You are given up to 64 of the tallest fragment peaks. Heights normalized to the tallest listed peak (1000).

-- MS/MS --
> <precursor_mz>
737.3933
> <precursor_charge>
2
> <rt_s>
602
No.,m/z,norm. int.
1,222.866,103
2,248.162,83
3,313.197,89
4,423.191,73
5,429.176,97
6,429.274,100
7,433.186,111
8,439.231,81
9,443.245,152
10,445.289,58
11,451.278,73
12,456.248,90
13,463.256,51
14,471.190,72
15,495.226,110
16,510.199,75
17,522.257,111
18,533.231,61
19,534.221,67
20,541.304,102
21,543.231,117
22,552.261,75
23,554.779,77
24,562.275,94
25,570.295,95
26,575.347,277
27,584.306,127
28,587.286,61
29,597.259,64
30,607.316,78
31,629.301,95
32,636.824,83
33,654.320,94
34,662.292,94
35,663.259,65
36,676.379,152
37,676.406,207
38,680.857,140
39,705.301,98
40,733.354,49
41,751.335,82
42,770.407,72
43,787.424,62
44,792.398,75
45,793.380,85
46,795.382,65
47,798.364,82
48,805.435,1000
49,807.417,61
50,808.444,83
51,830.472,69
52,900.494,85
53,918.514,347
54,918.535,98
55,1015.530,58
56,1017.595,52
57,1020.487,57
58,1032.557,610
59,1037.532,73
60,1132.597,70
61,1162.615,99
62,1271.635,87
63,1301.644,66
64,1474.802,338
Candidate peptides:
#1 LAEQNLETLDVTK (99%)
Molecular formula: C63H108N16O24 | Calculated mass: 1472.7722 Da | Precursor mass error: -0.1 ppm | Intensity explained: 39% | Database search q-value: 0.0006 | From protein: protein-synthesizing GTPase (PBK173_000257100, A0A0Y9XBZ3) | Position in protein: 9-21 | Order taken from the database: A2-Q4, L9-V11, T12-K13
Identified fragments: 248.162: y2 | 575.347: y5 | 636.824: y11-NH3 2+ | 676.379: y6 | 680.857: y12 2+ | 787.424: y7-H2O | 805.435: y7 | 900.494: y8-H2O | 918.514: y8 | 1015.530: y9-NH3 | 1032.557: y9 | 1271.635: y11-H2O

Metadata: Proteins were proteolysed with trypsin.